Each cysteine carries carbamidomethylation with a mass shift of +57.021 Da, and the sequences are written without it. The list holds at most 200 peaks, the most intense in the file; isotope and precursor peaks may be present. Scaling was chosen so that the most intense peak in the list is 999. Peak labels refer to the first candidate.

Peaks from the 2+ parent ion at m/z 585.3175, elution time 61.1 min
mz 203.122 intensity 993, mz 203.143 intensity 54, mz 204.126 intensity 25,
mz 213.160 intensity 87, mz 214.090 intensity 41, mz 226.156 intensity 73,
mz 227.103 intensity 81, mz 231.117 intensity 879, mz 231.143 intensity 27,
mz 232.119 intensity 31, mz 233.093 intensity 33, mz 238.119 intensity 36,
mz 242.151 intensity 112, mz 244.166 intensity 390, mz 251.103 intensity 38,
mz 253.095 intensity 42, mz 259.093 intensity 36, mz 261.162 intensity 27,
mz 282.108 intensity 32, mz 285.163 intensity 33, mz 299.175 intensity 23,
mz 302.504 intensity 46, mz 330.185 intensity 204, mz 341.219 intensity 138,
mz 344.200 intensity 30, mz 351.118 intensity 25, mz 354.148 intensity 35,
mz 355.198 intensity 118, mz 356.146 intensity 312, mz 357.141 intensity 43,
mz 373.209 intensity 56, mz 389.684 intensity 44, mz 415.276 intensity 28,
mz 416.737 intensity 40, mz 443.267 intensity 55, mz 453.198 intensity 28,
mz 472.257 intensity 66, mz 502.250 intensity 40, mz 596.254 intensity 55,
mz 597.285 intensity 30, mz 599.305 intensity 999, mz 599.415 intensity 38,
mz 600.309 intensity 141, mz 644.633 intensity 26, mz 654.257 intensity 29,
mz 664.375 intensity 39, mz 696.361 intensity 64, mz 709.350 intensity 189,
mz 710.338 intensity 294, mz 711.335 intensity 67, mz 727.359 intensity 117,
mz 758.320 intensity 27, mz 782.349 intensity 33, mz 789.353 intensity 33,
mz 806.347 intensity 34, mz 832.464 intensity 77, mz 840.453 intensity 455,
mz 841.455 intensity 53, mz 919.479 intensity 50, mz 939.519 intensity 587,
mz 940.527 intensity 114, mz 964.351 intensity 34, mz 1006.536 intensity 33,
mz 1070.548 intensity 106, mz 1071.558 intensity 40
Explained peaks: 244.166 = y2 | 373.209 = y3 | 502.250 = y4 | 599.305 = y5 | 727.359 = y6 | 840.453 = y7 | 939.519 = y8 | 1070.548 = y9 | 231.117 = b2 | 330.185 = b3 | 443.267 = b4 | 226.156 = y2-H2O | 355.198 = y3-H2O | 709.350 = y6-H2O | 710.338 = y6-NH3 | 203.122 = a2 | 415.276 = a4 | 213.160 = VL internal | 227.103 = PE internal | 242.151 = LQ internal | 259.093 = EE internal | 341.219 = VLQ internal | 344.200 = MVL internal | 356.146 = PEE internal | 453.198 = PEEP internal | 472.257 = MVLQ internal | 204.126 = a2 iso1 | 232.119 = b2 iso1 | 600.309 = y5 iso1 | 711.335 = y6-NH3 iso1 | 841.455 = y7 iso1 | 940.527 = y8 iso1 | 1071.558 = y9 iso1
Proposed sequence: VMVLQPEEPK
Confidence: very strong, 99%
Other candidates: nothing close
Mods: none
Elemental formula: C52H88N12O16S
Calculated mass: 1168.6162 Da
Mass error: +3.6 ppm
Intensity explained: 85%
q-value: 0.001
Protein: Calsyntenin-1 (CLSTN1, O94985)
Location: 645-654
Protein's organism: Homo sapiens
Precursor neutral mass: 1168.620 Da
Specificity: one end was not made by the enzyme
Order taken from the database: P9-K10

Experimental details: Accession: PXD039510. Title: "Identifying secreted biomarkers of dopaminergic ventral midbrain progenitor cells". organism=Homo sapiens. Cleavage enzyme: trypsin. Acquired with HCD fragmentation.